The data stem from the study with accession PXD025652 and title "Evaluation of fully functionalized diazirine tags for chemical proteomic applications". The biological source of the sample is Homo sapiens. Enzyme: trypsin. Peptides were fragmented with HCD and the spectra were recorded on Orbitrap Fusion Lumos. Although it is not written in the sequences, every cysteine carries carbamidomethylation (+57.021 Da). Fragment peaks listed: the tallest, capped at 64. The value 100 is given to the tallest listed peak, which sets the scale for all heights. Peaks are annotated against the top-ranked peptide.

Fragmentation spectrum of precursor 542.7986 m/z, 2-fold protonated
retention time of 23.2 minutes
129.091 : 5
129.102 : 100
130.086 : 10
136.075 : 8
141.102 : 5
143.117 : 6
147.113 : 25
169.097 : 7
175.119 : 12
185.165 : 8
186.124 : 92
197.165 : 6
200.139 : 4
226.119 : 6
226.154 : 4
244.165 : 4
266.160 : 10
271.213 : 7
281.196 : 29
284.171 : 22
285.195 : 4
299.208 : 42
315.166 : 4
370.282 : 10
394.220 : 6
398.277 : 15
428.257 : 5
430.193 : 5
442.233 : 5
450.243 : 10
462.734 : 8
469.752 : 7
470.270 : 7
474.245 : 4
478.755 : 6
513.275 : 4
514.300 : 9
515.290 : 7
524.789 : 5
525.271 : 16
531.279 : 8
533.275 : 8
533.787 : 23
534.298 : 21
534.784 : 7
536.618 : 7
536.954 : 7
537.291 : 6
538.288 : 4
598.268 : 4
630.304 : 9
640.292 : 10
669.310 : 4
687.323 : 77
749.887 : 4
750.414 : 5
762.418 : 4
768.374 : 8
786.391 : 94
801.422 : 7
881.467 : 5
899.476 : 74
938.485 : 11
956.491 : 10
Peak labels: 129.10 (y1-H2O), 130.09 (y1-NH3), 147.11 (y1), 169.10 (b2-NH3), 186.12 (b2), 266.16 (y2-H2O), 271.21 (a3), 281.20 (b3-H2O), 284.17 (y2), 299.21 (b3), 370.28 (a4), 398.28 (b4), 450.24 (y8²⁺), 469.75 (b9²⁺), 470.27 (y4), 630.30 (y5), 669.31 (y6-H2O), 687.32 (y6), 768.37 (y7-H2O), 786.39 (y7), 801.42 (b8), 881.47 (y8-H2O), 899.48 (y8), 938.49 (b9)
Suggested sequence: GKIVGCSVHK
Reliability: 99%
Competing matches: n/a
Formula: C46H81N15O13S | Calculated monoisotopic mass: 1083.5859 Da | Share of listed intensity explained: 71% | Cleavages seen: 7 of 9 | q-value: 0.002 | Observed mass: 1083.583 Da | Cleavage: one end was not made by the enzyme